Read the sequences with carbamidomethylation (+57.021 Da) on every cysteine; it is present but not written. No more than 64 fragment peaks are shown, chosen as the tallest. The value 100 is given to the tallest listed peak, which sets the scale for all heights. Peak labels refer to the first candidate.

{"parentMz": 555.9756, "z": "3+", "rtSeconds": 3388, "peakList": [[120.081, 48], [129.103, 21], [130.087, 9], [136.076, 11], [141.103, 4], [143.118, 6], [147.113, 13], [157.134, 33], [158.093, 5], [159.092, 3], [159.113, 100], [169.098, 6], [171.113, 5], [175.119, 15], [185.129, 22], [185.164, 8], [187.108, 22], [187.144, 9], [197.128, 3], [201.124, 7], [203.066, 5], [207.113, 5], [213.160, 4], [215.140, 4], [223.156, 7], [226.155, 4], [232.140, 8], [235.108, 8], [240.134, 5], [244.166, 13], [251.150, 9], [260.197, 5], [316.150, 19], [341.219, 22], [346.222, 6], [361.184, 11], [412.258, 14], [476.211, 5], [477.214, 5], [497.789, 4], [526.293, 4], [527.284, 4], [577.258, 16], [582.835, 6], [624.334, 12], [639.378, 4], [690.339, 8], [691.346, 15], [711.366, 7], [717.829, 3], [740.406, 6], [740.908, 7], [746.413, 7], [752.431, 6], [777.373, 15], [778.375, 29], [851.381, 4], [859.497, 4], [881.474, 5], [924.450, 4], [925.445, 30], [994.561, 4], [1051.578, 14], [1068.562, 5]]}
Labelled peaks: 129.103 (y1-H2O), 130.087 (y1-NH3), 147.113 (y1), 159.113 (a2), 169.098 (b2-H2O), 171.113 (y3(2+)), 187.108 (b2), 226.155 (y2-H2O), 244.166 (y2), 316.150 (int. SDI), 341.219 (y3), 412.258 (y4), 526.293 (y10(2+)), 527.284 (y5), 582.835 (y11(2+)), 624.334 (y6), 639.378 (y12(2+)), 740.406 (y14(2+)), 740.908 (y14(2+) 13C), 752.431 (y7), 881.474 (y8), 994.561 (y9), 1051.578 (y10)
Candidate peptides:
1. SVSDILGLEKPDAPPK (prob. 99%)
PTMs: none | Molecular formula: C74H124N18O25 | Calculated monoisotopic mass: 1664.8985 Da | Matched intensity: 44% | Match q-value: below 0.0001 | Protein match: Helicase HerA central domain-containing protein (MXAN_1591, Q1DBY0) | Residues the ladder does not order: S1-V2, S3-D4
Another precursor seems to contribute: ALFSLTDEGR [z=2] - 175.119 (y1), 185.129 (b2), 232.140 (y2), 361.184 (y3), 476.211 (y4), 577.258 (y5), 690.339 (y6), 777.373 (y7)

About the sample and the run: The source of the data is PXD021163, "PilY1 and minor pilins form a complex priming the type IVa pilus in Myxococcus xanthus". The sample was prepared from Myxococcus xanthus DK 1622. Experimental condition: strain: DK1622 derivative. Proteins were digested with trypsin. These spectra were measured on Q Exactive.